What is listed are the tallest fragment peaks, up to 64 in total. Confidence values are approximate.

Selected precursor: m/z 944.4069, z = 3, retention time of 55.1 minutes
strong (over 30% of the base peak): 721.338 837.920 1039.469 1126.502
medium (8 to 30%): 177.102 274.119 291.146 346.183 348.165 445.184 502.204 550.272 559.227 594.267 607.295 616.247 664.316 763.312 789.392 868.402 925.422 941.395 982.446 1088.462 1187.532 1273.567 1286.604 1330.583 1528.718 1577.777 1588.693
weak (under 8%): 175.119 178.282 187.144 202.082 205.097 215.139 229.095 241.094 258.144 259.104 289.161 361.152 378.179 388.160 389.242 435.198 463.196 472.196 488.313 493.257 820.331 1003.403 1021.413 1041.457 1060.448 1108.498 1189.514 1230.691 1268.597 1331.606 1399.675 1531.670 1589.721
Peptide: GSGFGGGSGFGGGSGFGGGSGFGGGGFGGGGFGGGR
Confidence: 90%
Mods: none
Chemical formula: C122H163N39O41
Calculated mass: 2830.1869 Da
Error: +4.2 ppm
Explained intensity: 40%
Labelled peaks:
721.34 y9
1039.47 y13
982.45 y12
664.32 y8
925.42 y11
868.40 y10
346.18 y4
607.30 y7
445.18 b6-H2O
550.27 y6
502.20 b7-H2O
435.20 a6
388.16 b5-H2O
202.08 b3
289.16 y3
175.12 y1
463.20 b6
229.10 int. GGGG
493.26 y5
259.10 int. GGGS

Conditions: Sample details: organism: Pseudodiploria strigosa; material: coral nubbin (tissue with skeleton). Enzyme used for proteolysis: trypsin. The instrument in this experiment was Orbitrap Fusion Lumos.